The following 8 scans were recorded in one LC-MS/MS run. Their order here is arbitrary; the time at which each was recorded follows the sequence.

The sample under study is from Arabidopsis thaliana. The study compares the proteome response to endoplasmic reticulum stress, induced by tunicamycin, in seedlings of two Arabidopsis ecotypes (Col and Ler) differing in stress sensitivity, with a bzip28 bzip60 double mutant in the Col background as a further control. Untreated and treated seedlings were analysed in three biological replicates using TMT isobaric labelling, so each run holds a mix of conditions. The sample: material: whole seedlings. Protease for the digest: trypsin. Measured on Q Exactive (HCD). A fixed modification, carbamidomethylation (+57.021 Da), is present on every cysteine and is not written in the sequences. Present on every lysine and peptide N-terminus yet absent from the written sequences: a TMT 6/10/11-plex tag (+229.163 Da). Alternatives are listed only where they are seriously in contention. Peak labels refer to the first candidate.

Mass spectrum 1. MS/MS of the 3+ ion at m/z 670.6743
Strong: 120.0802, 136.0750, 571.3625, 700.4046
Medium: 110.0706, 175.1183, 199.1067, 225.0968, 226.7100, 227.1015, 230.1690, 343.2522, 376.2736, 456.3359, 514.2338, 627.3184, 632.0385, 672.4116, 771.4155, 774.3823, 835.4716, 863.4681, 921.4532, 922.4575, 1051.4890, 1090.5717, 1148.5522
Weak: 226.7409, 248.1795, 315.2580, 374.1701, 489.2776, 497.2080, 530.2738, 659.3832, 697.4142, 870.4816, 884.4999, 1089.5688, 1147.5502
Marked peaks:
  175.1183 y1
  514.2338 y4
  627.3184 y5
  774.3823 y6
  921.4532 y7
  1147.5502 y9
  343.2522 b1
  456.3359 b2
  571.3625 b3
  700.4046 b4
  863.4681 b5
  1089.5688 b7
  497.2080 y4-NH3
  315.2580 a1
  672.4116 a4
  835.4716 a5
  199.1067 int PE-CO
  225.0968 int SH
  227.1015 int PE
  374.1701 int PEF
  110.0706 immonium H
  120.0802 immonium F
  136.0750 immonium Y
  230.1690 cleaved tag
  1090.5717 b7 13C
Candidates, best first: {"LLDEYPEFFISHDR": "99%"}
Elution time: 39.5 minutes

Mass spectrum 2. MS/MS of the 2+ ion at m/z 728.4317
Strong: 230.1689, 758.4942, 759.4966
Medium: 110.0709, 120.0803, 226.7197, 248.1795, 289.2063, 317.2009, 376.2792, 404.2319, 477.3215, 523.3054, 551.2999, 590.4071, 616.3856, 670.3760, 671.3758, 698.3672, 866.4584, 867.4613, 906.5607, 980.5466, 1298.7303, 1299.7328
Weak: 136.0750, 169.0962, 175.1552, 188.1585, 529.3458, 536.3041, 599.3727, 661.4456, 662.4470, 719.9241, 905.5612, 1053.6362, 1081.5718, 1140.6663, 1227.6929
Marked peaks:
  477.3215 y2
  590.4071 y3
  661.4456 y4
  758.4942 y5
  905.5612 y6
  317.2009 b1
  404.2319 b2
  551.2999 b3
  698.3672 b4
  866.4584 b6
  289.2063 a1
  523.3054 a3
  670.3760 a4
  719.9241 parent-NH3++
  169.0962 int PA
  120.0803 immonium F
  230.1689 cleaved tag
Candidates, best first: {"SSFFPALTK": "99%"}
Elution time: 35.8 minutes

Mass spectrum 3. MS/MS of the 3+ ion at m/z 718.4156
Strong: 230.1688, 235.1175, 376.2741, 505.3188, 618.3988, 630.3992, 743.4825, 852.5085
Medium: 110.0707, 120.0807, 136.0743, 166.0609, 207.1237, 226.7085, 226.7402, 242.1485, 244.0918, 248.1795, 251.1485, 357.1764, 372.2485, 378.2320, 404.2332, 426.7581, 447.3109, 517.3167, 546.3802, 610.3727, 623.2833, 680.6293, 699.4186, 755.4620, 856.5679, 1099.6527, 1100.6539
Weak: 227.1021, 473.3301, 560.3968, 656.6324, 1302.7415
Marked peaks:
  376.2741 y1
  505.3188 y2
  618.3988 y3
  755.4620 y4
  378.2320 y4++
  852.5085 y5
  426.7581 y5++
  404.2332 b2
  517.3167 b3
  630.3992 b4
  743.4825 b5
  856.5679 b6
  1099.6527 b8
  207.1237 int PH-CO
  235.1175 int PH
  242.1485 int LQ
  244.0918 int QD
  251.1485 int HL
  357.1764 int LQD
  110.0707 immonium H
  230.1688 cleaved tag
Candidates, best first: {"SSILLLQDMAPHLEK": "99%"}
Elution time: 40.8 minutes

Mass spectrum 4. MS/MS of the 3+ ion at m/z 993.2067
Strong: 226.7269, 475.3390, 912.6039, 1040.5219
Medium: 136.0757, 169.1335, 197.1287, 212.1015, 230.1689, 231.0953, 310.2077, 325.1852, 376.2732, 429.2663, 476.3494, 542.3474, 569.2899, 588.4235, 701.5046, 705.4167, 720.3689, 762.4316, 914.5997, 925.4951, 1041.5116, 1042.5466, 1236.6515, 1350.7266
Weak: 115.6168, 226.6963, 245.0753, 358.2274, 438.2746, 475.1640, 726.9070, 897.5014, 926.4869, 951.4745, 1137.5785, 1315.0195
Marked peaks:
  376.2732 y1
  475.3390 y2
  588.4235 y3
  701.5046 y4
  912.6039 y6
  358.2274 b1
  429.2663 b2
  542.3474 b3
  705.4167 b4
  762.4316 b5
  925.4951 b6
  1040.5219 b7
  1137.5785 b8
  1236.6515 b9
  897.5014 a6
  169.1335 int PV-CO
  197.1287 int PV
  212.1015 int PN
  231.0953 int TE
  245.0753 int ED
  310.2077 int PVL
  325.1852 int PNI
  438.2746 int PNII
  475.1640 int TEED
  136.0757 immonium Y
  230.1689 cleaved tag
  476.3494 y2 13C
  926.4869 b6 13C
  1041.5116 b7 13C
Candidates, best first: {"QALYGYDPVLTEEDLEPNIIVK": "99%"}
Elution time: 46.9 minutes

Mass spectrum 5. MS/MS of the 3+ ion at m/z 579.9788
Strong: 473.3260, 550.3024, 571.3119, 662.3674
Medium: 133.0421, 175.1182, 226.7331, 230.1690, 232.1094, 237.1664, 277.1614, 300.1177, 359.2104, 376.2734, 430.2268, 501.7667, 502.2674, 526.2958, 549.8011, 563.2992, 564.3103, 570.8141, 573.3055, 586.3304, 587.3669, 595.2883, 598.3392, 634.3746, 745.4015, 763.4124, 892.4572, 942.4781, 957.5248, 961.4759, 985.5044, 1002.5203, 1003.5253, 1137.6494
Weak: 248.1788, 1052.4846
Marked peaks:
  376.2734 y1
  473.3260 y2
  237.1664 y2++
  587.3669 y3
  359.2104 b1
  563.2992 b3
  662.3674 b4
  763.4124 b5
  892.4572 b6
  1052.4846 b7
  745.4015 b5-H2O
  634.3746 a4
  133.0421 immonium C(cam)
  230.1690 cleaved tag
  564.3103 b3 13C
Candidates, best first: {"EFGVTECVNPK": "99%"}
Elution time: 22.0 minutes

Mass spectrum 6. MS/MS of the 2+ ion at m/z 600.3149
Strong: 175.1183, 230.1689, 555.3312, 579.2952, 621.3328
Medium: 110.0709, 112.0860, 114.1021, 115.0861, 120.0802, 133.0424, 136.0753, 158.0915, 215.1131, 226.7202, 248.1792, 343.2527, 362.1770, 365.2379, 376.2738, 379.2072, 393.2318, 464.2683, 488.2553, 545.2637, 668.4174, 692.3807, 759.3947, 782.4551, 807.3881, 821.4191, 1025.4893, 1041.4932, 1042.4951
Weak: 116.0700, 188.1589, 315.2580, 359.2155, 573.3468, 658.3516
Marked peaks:
  175.1183 y1
  379.2072 y3
  621.3328 y5
  393.2318 b1
  464.2683 b2
  579.2952 b3
  692.3807 b4
  821.4191 b5
  158.0915 y1-NH3
  215.1131 y2-NH3
  362.1770 y3-NH3
  365.2379 a1
  112.0860 immonium R-NH3
  120.0802 immonium F
  136.0753 immonium Y
  230.1689 cleaved tag
Candidates, best first: {"YADIEFGR": "99%"}
Elution time: 21.5 minutes

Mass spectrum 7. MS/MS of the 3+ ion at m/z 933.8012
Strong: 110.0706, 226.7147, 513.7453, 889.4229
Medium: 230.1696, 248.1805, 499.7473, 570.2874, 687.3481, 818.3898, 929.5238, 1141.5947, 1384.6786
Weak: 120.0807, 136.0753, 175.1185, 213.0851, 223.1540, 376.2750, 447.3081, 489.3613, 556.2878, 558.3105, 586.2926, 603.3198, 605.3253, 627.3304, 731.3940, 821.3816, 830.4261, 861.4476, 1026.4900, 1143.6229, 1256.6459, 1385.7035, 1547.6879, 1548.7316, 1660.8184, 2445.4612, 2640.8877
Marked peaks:
  175.1185 y1
  603.3198 y5
  731.3940 y6
  929.5238 y8
  1141.5947 y10
  1256.6459 y11
  1384.6786 y13
  1660.8184 y15
  558.3105 b3
  687.3481 b4
  818.3898 b5
  889.4229 b6
  1026.4900 b7
  513.7453 b7++
  570.2874 b8++
  586.2926 y5-NH3
  821.3816 b13-NH3++
  213.0851 int DP
  110.0706 immonium H
  136.0753 immonium Y
  230.1696 cleaved tag
  1385.7035 y13 13C
Candidates, best first: {"AQEEMAHLLYGADPDVVQPMTVR": "99%"}
Elution time: 37.3 minutes

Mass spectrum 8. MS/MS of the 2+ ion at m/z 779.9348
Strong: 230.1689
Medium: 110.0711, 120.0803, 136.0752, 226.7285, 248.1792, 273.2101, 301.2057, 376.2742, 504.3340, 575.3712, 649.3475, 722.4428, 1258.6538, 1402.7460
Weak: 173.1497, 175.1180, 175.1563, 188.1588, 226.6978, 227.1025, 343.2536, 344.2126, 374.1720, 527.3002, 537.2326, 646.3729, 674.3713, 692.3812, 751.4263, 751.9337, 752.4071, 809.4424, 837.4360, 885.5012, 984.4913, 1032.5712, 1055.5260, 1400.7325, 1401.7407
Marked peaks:
  376.2742 y1
  504.3340 y2
  575.3712 y3
  722.4428 y4
  885.5012 y5
  1032.5712 y6
  1258.6538 y8
  301.2057 b1
  527.3002 b3
  674.3713 b4
  837.4360 b5
  984.4913 b6
  1055.5260 b7
  273.2101 a1
  646.3729 a4
  809.4424 a5
  227.1025 int PE
  374.1720 int PEF
  537.2326 int PEFY
  120.0803 immonium F
  136.0752 immonium Y
  230.1689 cleaved tag
Candidates, best first: {"APEFYFAQK": "99%"}
Elution time: 30.8 minutes